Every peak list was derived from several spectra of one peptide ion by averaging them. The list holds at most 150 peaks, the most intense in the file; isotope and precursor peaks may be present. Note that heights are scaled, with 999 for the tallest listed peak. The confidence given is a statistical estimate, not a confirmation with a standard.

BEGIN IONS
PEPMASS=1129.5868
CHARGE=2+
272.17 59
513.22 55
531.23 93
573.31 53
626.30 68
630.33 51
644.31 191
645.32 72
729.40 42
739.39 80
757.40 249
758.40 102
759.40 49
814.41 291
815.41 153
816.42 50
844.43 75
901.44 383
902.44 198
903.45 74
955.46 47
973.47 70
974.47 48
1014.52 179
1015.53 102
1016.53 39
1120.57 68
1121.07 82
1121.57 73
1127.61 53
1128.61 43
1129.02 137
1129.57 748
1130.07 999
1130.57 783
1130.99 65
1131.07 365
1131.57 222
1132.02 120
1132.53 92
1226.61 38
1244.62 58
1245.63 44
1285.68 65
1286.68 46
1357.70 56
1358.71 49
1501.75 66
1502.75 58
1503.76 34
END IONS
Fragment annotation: y2 +PR at 272.17, y5 +PGF at 573.31, y6 +G at 630.33, y8 +PS at 814.41, y9 +S at 901.44, y10 +I at 1014.52, y11 +I at 1127.61, y13 +GT at 1285.68, y15 +SE at 1501.75, b6 at 531.23, b7 +L at 644.31, b8 +I at 757.40, b9 +S at 844.43, b10 +E at 973.47, b13 +GTI at 1244.62, b14 +I at 1357.70, b6-H2O at 513.22, b7-H2O at 626.30, b8-H2O at 739.39, b10-H2O at 955.46, b13-H2O at 1226.61, a8 at 729.40, prec-H2O²⁺ at 1120.57, prec²⁺ at 1129.57, b7 M+1 at 645.32, b8 M+1 at 758.40, b8 M+2 at 759.40, y8 M+1 at 815.41, y8 M+2 at 816.42, y9 M+1 at 902.44, y9 M+2 at 903.45, b10 M+1 at 974.47, y10 M+1 at 1015.53, y10 M+2 at 1016.53, prec-H2O²⁺ M+1 at 1121.07, prec-H2O²⁺ M+2 at 1121.57, y11 M+1 at 1128.61, prec²⁺ M+1 at 1130.07, prec²⁺ M+2 at 1130.57, prec²⁺ M+3 at 1131.07, b13 M+1 at 1245.63, y13 M+1 at 1286.68, b14 M+1 at 1358.71, y15 M+1 at 1502.75, y15 M+2 at 1503.76
Proposed sequence: STDGGLLISEGTIISPSGPGFPR, 99%
PTMs: none | Share of listed intensity explained: 91%

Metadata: In terms of species, the sample is from Zea mays. Method used for fragmentation: CID.